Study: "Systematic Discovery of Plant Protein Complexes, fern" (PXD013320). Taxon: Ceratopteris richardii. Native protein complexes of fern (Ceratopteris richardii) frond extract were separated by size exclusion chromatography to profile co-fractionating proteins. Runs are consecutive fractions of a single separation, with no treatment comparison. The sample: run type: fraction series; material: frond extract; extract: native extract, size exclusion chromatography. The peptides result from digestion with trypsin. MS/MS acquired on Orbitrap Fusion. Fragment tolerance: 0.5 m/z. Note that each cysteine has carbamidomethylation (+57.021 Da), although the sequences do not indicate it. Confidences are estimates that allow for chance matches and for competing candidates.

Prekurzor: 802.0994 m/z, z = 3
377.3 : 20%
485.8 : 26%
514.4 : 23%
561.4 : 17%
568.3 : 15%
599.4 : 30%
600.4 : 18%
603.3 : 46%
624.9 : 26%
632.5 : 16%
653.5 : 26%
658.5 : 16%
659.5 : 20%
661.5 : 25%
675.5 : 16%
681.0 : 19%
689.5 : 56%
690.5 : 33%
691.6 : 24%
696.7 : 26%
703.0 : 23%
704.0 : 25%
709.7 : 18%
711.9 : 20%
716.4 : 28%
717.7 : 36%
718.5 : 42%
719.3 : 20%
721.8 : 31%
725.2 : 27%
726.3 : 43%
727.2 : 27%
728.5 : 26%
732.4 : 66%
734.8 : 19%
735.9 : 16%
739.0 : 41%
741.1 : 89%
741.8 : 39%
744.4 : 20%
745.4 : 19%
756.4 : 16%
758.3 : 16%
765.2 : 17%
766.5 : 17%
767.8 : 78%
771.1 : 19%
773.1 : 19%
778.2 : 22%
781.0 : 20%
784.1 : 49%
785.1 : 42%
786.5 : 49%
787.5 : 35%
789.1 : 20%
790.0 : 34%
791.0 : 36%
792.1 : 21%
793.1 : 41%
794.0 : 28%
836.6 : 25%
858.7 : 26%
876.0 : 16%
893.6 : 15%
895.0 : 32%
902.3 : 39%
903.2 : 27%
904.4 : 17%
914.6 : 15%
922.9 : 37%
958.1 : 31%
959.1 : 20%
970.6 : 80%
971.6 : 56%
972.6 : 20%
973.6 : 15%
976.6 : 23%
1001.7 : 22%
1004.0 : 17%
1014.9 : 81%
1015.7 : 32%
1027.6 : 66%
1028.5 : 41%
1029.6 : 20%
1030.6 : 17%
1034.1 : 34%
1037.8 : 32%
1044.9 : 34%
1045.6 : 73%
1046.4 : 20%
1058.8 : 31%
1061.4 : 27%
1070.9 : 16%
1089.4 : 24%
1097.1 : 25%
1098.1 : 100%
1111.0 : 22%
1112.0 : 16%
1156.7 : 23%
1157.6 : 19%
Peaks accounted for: 377.3 [y3], 561.4 [y5], 568.3 [b11(2+)], 624.9 [b12(2+)], 689.5 [y6 or b13(2+)], 716.4 [b7-NH3], 766.5 [b15(2+)], 793.1 [y15(2+)], 836.6 [y16(2+)], 858.7 [b17(2+)], 893.6 [y17(2+)], 922.9 [b18(2+)], 958.1 [b19(2+)], 970.6 [y9], 971.6 [y9 isotope], 1014.9 [b20(2+)], 1027.6 [y10], 1028.5 [y10 isotope], 1156.7 [y11], 1157.6 [y11 isotope]
Possible peptides:
1. AHAIILNSSEVLEGPALQALSDR (confidence 99%)
Modified residues: none
Elemental formula: C104H174N30O35
Calculated monoisotopic mass: 2403.2758 Da
Precursor mass error: +0.2 ppm
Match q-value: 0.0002
From protein: Glycosyltransferase (KP509_38G051000, A0A8T2Q4G6)
Protein positions: 256-278
Species: Ceratopteris richardii
Precursor neutral mass: 2403.276 Da